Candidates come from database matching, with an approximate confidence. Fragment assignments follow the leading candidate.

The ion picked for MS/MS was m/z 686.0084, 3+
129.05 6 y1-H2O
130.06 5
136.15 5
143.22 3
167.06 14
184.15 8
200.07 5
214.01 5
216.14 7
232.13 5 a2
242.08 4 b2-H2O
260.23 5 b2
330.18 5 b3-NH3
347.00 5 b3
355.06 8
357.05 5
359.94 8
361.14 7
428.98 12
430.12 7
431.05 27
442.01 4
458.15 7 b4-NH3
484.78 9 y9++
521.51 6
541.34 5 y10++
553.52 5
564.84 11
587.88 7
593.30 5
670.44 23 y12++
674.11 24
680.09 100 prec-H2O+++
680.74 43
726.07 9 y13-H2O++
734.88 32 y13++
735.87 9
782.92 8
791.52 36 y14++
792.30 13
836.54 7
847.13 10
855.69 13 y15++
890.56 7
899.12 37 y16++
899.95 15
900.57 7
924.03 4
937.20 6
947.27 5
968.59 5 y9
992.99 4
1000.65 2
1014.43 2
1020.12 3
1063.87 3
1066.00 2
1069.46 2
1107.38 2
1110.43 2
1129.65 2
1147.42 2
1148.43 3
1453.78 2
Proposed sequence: QMSQLEEELGTAHRELGK, probability 90%
Modified residues: none
Calculated mass: 2055.0055 Da
Intensity explained: 47%
Organism: Mus musculus
Residues the ladder does not order: Q1-M2, G10-K18

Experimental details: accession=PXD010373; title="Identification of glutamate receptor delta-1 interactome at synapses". The sample analysed here came from Mus musculus. Synaptic membranes from P15 brains; IP with anti-GluD1 or rabbit IgG cross-linked to protein G magnetic beads; on-bead trypsin/LysC digestion, C18 StageTip; nanoLC C18 50 cm, 100 min gradient; Orbitrap Fusion, HCD, ion trap MS/MS. Sample details: strain: Swiss; material: brain synaptic membrane fraction; time: postnatal day 15; extract: immunoprecipitation, on-bead tryptic digest. Proteolysis: trypsin. The instrument was Orbitrap Fusion Lumos, and the fragmentation method was HCD. Fragment tolerance: 0.5 m/z.